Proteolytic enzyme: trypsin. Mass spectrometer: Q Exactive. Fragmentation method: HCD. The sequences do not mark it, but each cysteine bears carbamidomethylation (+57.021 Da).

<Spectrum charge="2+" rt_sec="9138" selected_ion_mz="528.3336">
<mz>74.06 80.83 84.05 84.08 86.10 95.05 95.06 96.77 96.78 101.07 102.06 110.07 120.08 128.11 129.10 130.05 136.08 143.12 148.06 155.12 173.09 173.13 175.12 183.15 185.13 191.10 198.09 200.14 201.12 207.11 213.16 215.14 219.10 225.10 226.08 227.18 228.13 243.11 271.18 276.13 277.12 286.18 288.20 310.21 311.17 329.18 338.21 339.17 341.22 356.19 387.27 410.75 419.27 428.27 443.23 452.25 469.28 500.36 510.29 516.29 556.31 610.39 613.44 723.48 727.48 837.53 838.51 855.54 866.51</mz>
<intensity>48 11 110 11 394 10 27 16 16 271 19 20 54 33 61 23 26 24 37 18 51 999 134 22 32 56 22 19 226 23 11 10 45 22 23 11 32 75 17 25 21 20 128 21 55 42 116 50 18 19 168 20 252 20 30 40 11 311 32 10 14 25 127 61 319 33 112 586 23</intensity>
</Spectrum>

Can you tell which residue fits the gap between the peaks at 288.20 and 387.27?
The peaks are 99.07 apart, matching valine (V) with residue mass 99.07.

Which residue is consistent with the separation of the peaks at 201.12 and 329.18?
For a gap of 128.06, the match is glutamine (Q), with residue mass 128.06.

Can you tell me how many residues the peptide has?
9 residues long.

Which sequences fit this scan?
TVQNILVLR (confident)

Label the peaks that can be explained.
173.13 (a2), 855.54 (y7), 86.10 (immonium L/I), 727.48 (y6), 500.36 (y4), 101.07 (immonium Q), 201.12 (b2), 387.27 (y3), 175.12 (y1), 288.20 (y2), 613.44 (y5), 838.51 (y7-NH3), 84.05 (immonium Q-NH3), 243.11 (internal QN), 311.17 (b3-H2O), 74.06 (a1), 329.18 (b3), 228.13 (internal VQ), 443.23 (b4), 428.27 (y7++), 200.14 (internal VQ-CO), 356.19 (internal QNI), 341.22 (internal NIL), 271.18 (y2-NH3), 556.31 (b5), 213.16 (internal LV), 227.18 (internal IL)

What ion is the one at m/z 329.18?
mz=329.18; ion=b3; description=the first 3 residues (TVQ), charge 1+